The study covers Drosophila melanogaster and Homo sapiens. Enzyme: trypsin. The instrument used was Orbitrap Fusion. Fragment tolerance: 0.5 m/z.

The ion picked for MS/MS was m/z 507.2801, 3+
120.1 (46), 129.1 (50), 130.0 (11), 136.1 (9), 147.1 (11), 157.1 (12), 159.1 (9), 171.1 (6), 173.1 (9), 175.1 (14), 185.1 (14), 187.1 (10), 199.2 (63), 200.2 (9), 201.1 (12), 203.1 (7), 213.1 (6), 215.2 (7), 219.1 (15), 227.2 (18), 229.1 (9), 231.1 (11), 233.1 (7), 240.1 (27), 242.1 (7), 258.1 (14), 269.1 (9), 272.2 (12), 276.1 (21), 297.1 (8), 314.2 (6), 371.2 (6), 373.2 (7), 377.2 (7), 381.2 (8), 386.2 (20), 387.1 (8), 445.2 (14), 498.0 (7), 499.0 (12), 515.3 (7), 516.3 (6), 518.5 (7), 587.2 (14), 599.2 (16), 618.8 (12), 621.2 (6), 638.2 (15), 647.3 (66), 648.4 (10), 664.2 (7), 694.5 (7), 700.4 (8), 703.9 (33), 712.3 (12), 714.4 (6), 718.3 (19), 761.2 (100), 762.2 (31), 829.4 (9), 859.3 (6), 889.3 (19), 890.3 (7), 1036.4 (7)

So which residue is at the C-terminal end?
That is arginine (R).

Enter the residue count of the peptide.
It has 13 residues.

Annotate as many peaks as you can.
120.1 [immonium F] | 136.1 [immonium Y] | 157.1 [y1-18] | 175.1 [y1] | 199.2 [a2] | 227.2 [b2] | 272.2 [y2] | 371.2 [b4] | 381.2 [y6(2+)] | 386.2 [y3] | 445.2 [y7(2+)] | 618.8 [y10(2+)] | 647.3 [y11(2+)] | 664.2 [y5] | 703.9 [y12(2+)] | 761.2 [y6] | 762.2 [y6 13C] | 889.3 [y7] | 890.3 [y7 13C] | 1036.4 [y8]

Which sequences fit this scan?
1. LLGSLFKPYDNPR (confident)

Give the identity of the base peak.
That peak, m/z 761.2, is y6: the last 6 residues (PYDNPR), charge 1+.

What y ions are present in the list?
y1, y2, y3, y5, y6, y7, y8, y10, y11 and y12.

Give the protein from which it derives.
Nucleolar pre-ribosomal-associated protein 1 (Dmel\CG12499, Q9VD07, Drosophila melanogaster), residues 431 to 443.

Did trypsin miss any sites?
No missed cleavages.